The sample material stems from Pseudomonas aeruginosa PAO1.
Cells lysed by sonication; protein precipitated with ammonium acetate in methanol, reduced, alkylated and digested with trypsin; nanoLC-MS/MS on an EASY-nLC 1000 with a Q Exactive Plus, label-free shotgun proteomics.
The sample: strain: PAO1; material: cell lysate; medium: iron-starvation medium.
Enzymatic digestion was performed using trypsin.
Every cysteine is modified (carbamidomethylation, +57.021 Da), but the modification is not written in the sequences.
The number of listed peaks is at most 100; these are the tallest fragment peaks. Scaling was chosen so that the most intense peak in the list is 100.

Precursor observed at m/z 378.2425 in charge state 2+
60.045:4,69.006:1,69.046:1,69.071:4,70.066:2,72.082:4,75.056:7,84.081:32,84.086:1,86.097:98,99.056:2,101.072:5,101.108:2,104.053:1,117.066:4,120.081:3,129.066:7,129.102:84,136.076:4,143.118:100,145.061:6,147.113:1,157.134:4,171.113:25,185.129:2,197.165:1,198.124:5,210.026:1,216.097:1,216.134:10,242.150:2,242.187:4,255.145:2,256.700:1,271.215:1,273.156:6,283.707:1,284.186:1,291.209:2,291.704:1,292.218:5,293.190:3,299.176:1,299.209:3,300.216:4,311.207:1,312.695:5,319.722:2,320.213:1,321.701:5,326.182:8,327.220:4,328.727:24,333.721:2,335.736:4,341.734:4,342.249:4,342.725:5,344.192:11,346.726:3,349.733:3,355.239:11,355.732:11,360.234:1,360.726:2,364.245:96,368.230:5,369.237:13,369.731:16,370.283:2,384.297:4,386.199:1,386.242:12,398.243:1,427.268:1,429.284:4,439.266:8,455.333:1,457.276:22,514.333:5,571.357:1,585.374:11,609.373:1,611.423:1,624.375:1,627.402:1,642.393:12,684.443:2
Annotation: 147.113 = y1, 457.276 = y4, 585.374 = y5, 293.190 = y5++, 171.113 = b2, 299.209 = b3, 609.373 = b6, 129.102 = y1-H2O, 439.266 = y4-H2O, 198.124 = b4-H2O++, 143.118 = a2, 271.215 = a3, 369.237 = p-H2O++, 369.731 = p-NH3++, 70.066 = imm(P), 72.082 = imm(V), 84.081 = imm(K-NH3), 101.108 = imm(K)
Possible identities:
- VAKNPVK (prob. 40%)